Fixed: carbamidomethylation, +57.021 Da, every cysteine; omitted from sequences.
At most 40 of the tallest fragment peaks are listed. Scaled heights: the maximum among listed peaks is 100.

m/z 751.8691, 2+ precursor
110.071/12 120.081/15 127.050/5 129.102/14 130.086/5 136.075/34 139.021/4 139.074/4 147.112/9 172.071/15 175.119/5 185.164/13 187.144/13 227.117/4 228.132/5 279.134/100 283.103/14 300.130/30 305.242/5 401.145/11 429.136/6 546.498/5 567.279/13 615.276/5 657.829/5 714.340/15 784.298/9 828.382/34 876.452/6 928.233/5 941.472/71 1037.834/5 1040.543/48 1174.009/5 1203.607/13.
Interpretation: GNQYVLNFM[Dioxidation]GVTK (prob. 85%)
Formula: C66H103N17O21S; Theoretical neutral mass: 1501.7235 Da; Precursor error: +0.1 ppm; Explained intensity: 61%; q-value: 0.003; Neutral mass: 1501.724 Da; Residues whose order the peaks leave open: G1-N2, M9-T12
Identified fragments:
941.472 y(8)
1040.543 y(9)
828.382 y(7)
136.075 immonium Y
300.130 b(3)
120.081 immonium F
172.071 b(2)
714.340 y(6)
283.103 b(3)-NH3
129.102 y(1)-H2O
1203.607 y(10)
567.279 y(5)
147.112 y(1)
657.829 y(11)-NH3++
228.132 LN internal
130.086 y(1)-NH3

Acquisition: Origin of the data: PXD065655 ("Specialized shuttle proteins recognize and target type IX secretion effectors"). Sample species: Flavobacterium johnsoniae. Experimental condition: strain: CJ1827 (streptomycin-resistant derivative of ATCC 17061); material: cell lysate; medium: Casitone Yeast Extract (CYE); extract: anti-GFP co-immunoprecipitation after DSSO cross-linking. Protein digestion was performed with trypsin. Instrument of acquisition: Q Exactive Plus. Fragment peaks have been charge-reduced to 1+ wherever their charge could be determined.